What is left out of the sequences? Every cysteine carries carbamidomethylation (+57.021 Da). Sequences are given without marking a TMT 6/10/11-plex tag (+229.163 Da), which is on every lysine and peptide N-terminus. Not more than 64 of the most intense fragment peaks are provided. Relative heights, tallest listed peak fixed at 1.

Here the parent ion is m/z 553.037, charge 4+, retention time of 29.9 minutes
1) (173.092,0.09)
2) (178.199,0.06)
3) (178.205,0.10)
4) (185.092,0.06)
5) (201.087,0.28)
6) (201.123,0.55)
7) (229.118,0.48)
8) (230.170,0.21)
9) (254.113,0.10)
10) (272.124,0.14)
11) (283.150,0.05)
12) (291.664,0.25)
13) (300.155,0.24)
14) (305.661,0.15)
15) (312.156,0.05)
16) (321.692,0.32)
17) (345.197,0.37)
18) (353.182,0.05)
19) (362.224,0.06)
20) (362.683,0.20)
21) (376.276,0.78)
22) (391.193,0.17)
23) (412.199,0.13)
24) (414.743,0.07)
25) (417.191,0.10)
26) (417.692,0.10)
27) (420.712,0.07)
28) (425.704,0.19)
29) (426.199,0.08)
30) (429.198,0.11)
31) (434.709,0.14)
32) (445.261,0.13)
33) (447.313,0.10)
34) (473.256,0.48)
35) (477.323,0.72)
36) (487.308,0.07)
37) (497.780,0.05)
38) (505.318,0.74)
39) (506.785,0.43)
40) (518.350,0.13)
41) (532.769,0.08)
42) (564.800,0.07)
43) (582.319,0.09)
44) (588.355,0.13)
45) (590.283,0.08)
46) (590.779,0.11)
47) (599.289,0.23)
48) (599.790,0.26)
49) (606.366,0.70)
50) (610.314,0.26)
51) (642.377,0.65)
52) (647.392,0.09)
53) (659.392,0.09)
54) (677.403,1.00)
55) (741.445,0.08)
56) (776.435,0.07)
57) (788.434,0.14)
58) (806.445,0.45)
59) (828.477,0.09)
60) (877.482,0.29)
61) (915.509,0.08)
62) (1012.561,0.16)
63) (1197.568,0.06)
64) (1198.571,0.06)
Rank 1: DQHNGSLTDPSSVHEK, high, 99%
Matched intensity: 56% | Residues the ladder does not order: L7-D9
Fragment ions:
1) (173.092,0.09) <?>
2) (178.199,0.06) <?>
3) (178.205,0.10) <?>
4) (185.092,0.06) <internal PS>
5) (201.087,0.28) <?>
6) (201.123,0.55) <internal SL>
7) (229.118,0.48) <?>
8) (230.170,0.21) <tag ion>
9) (254.113,0.10) <internal PSS-H2O>
10) (272.124,0.14) <internal PSS>
11) (283.150,0.05) <?>
12) (291.664,0.25) <?>
13) (300.155,0.24) <?>
14) (305.661,0.15) <b3 2+>
15) (312.156,0.05) <?>
16) (321.692,0.32) <y3 2+>
17) (345.197,0.37) <b1>
18) (353.182,0.05) <?>
19) (362.224,0.06) <y4-H2O 2+>
20) (362.683,0.20) <b4 2+>
21) (376.276,0.78) <y1>
22) (391.193,0.17) <b5 2+>
23) (412.199,0.13) <?>
24) (414.743,0.07) <y5 2+>
25) (417.191,0.10) <?>
26) (417.692,0.10) <?>
27) (420.712,0.07) <?>
28) (425.704,0.19) <b6-H2O 2+>
29) (426.199,0.08) <b6-NH3 2+>
30) (429.198,0.11) <?>
31) (434.709,0.14) <b6 2+>
32) (445.261,0.13) <a2>
33) (447.313,0.10) <?>
34) (473.256,0.48) <b2>
35) (477.323,0.72) <?>
36) (487.308,0.07) <y2-H2O>
37) (497.780,0.05) <y7-H2O 2+>
38) (505.318,0.74) <y2>
39) (506.785,0.43) <y7 2+>
40) (518.350,0.13) <?>
41) (532.769,0.08) <b8-H2O 2+>
42) (564.800,0.07) <?>
43) (582.319,0.09) <a3>
44) (588.355,0.13) <?>
45) (590.283,0.08) <b9-H2O 2+>
46) (590.779,0.11) <b9-NH3 2+>
47) (599.289,0.23) <b9 2+>
48) (599.790,0.26) <b9 2+ isotope>
49) (606.366,0.70) <?>
50) (610.314,0.26) <b3>
51) (642.377,0.65) <y3>
52) (647.392,0.09) <?>
53) (659.392,0.09) <?>
54) (677.403,1.00) <?>
55) (741.445,0.08) <y4>
56) (776.435,0.07) <?>
57) (788.434,0.14) <?>
58) (806.445,0.45) <?>
59) (828.477,0.09) <y5>
60) (877.482,0.29) <?>
61) (915.509,0.08) <y6>
62) (1012.561,0.16) <y7>
63) (1197.568,0.06) <b9>
64) (1198.571,0.06) <b9 isotope>

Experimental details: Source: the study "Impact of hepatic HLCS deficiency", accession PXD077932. Sample source (organism): Mus musculus. Sample conditions: run type: fraction series; material: liver; genotype: Hlcs floxed; time: 24 h fasted; tmt mix: eGFP-injected control and iCre-injected Hlcs liver knockout; fraction: 22. Proteins were proteolysed with trypsin. Acquired on Orbitrap Fusion Lumos with HCD.